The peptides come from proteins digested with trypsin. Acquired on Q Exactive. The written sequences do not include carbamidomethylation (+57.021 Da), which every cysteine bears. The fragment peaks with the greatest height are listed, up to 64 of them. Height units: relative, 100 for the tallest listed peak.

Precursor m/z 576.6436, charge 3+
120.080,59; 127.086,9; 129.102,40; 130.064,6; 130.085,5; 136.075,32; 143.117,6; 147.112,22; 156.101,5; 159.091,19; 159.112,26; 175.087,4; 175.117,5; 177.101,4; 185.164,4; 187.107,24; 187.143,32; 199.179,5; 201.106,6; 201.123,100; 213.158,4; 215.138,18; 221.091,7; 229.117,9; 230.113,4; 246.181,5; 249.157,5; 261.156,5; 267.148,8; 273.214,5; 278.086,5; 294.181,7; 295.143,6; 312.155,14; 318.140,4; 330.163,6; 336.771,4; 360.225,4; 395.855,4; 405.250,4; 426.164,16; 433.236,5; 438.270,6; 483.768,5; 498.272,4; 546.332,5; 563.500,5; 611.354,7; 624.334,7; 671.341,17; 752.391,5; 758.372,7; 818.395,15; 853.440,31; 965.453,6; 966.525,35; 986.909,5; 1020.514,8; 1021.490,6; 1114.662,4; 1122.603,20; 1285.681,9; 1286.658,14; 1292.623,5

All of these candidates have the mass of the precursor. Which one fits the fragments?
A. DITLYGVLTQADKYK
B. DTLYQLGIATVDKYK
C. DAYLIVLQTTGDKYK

A, i.e. DITLYGVLTQADKYK. The b and y ion matches total 11 for A, 3 for B and 2 for C.

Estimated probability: 0.99
Explained peaks: [(201.123, "a2+"), (129.102, "y1-H2O+"), (966.525, "y8+"), (136.075, "immonium Y"), (853.440, "y7+"), (147.112, "y1+"), (1122.603, "y10+"), (312.155, "b3-H2O+"), (1285.681, "y11+"), (229.117, "b2+"), (624.334, "y5+"), (438.270, "y3+"), (330.163, "b3+"), (130.085, "y1-NH3+"), (752.391, "y6+"), (483.768, "y8++")]